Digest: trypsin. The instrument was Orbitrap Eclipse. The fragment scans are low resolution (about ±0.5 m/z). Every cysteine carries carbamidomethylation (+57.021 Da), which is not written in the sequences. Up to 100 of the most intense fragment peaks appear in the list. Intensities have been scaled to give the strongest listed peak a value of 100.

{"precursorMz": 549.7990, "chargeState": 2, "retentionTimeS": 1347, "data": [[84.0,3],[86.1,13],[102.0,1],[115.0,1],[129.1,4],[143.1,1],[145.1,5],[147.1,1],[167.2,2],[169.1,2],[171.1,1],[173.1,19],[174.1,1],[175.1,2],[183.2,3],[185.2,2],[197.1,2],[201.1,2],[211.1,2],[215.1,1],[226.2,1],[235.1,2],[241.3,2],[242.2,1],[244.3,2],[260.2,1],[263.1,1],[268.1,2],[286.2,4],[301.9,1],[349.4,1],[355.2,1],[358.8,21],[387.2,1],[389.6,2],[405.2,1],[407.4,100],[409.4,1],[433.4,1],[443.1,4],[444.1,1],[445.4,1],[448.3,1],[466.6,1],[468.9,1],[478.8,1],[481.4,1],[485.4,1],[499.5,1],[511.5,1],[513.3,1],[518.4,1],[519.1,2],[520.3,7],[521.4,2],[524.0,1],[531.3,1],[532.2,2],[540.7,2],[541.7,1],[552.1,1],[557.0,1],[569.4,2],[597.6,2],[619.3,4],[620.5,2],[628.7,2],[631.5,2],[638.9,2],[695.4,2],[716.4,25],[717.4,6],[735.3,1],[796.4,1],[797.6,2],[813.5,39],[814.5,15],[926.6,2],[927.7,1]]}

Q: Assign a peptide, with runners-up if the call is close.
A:
#1 TALPPVGNSSR | 99%

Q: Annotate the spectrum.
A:
imm. L/I: 86.1
a_2: 145.1
b_2: 173.1
y_1: 175.1
b_3: 286.2
y_7^2+: 358.8
y_8^2+: 407.4
y_5: 520.3
y_5 M+1: 521.4
y_6: 619.3
y_6 M+1: 620.5
y_7: 716.4
y_7 M+1: 717.4
y_8: 813.5
y_8 M+1: 814.5

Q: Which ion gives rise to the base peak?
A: m/z: 407.4 | Ion: y_8^2+ | Description: the last 8 residues (PPVGNSSR), charge 2+

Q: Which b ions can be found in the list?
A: b2 and b3.

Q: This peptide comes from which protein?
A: Proteophosphoglycan ppg4, related (TGME49_224540, S8F0G0), residues 2812 to 2822.